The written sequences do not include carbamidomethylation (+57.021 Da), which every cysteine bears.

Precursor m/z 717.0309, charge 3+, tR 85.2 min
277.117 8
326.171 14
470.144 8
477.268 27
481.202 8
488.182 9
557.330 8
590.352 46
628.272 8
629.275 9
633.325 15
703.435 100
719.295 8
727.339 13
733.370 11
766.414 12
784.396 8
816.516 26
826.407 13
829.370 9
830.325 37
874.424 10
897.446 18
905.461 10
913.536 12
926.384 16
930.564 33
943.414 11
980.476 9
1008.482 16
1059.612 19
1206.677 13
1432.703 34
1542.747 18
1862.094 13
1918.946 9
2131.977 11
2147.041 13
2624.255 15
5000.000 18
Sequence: DQNETNQLFENILLTQTK
Match confidence: good, 90%
Chemical formula: C92H149N25O34
Precursor error: +0.5 ppm
Share of listed intensity explained: 50%
Bond coverage: 8 of 17
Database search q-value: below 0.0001
Measured neutral mass: 2148.071 Da
Annotated peaks:
277.117	internal-FE
477.268	y4
590.352	y5
703.435	y6
816.516	y7
830.325	b7
913.536	y8-NH3
926.384	b8-NH3
930.564	y8
943.414	b8
1059.612	y9
1206.677	y10

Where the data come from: Sample source (organism): Adineta vaga. Conditions of this sample: material: whole animal soluble protein extract. Enzyme used for proteolysis: trypsin. The peptides were measured on timsTOF Pro.